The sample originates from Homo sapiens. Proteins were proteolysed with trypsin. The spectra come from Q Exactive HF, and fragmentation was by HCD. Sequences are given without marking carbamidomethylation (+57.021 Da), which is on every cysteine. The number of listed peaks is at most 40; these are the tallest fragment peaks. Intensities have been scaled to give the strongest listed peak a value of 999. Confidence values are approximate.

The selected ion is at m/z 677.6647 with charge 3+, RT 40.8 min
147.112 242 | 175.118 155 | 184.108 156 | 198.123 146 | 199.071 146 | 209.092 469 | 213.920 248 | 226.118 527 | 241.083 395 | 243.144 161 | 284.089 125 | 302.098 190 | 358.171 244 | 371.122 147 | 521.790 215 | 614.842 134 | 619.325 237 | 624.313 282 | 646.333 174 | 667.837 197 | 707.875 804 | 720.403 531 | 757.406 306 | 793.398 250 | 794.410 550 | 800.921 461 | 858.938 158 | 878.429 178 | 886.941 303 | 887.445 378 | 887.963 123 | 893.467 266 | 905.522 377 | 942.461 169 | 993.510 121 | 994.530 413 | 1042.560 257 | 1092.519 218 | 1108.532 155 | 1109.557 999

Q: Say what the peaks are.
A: {"y1+": 175.118, "b2-H2O+": 241.083, "int. EGD-H2O": 284.089, "int. EGD": 302.098, "y9++": 521.790, "y11++": 614.842, "y13++": 707.875, "y6+": 720.403, "y14++": 757.406, "y15++": 800.921, "y17-NH3++": 878.429, "y17++": 886.941, "y17++ isotope": 887.445, "y8+": 905.522, "y18-H2O++": 942.461, "y9+": 1042.560}

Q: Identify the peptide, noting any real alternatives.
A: (+42.01)-SEGDSVGESVHGKPSVVYR, probability 99%

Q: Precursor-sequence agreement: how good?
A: The mass error is +0.9 ppm, as the calculated m/z is 677.6641.

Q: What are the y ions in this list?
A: y1, y6, y8, y9, y11, y13, y14, y15 and y17.

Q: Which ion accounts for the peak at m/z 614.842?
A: The ion y11++ accounts for m/z 614.842: the last 11 residues (SVHGKPSVVYR), charge 2+.

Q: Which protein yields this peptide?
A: Protein RER1 (RER1, O15258), residues 2 to 20.